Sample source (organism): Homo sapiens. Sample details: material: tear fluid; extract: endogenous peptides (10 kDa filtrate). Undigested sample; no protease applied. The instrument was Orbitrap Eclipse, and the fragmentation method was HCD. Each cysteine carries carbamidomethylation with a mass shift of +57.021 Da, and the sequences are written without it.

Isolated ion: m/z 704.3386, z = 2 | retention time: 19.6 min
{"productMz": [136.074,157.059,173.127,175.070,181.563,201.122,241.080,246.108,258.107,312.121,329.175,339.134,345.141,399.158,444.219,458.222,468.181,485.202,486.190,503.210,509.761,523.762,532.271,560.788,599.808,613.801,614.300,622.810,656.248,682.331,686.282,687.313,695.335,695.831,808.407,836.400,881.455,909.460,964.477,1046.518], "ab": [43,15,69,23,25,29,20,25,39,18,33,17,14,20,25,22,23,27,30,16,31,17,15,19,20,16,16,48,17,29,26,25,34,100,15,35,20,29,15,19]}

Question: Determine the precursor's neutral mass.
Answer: Mass (neutral) 1406.663 Da, computed as (m/z − 1.00728) × 2.

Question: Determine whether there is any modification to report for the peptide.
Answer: None to report.

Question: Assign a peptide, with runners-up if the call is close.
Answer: GTERQPRTHYY
Match probability: 98%

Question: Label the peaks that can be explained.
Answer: 136.074 -> imm Y | 345.141 -> y2 | 444.219 -> b4 | 523.762 -> b9-17^2 | 532.271 -> b9^2 | 560.788 -> y8^2 | 613.801 -> b10^2 | 614.300 -> b10^2 13C | 695.335 -> precursor-18^2 | 695.831 -> precursor-17^2 | 808.407 -> b7-17 | 836.400 -> y6 | 909.460 -> b8-17 | 964.477 -> y7 | 1046.518 -> b9-17

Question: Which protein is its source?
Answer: Lactotransferrin (LTF, P02788), residues 102 to 112.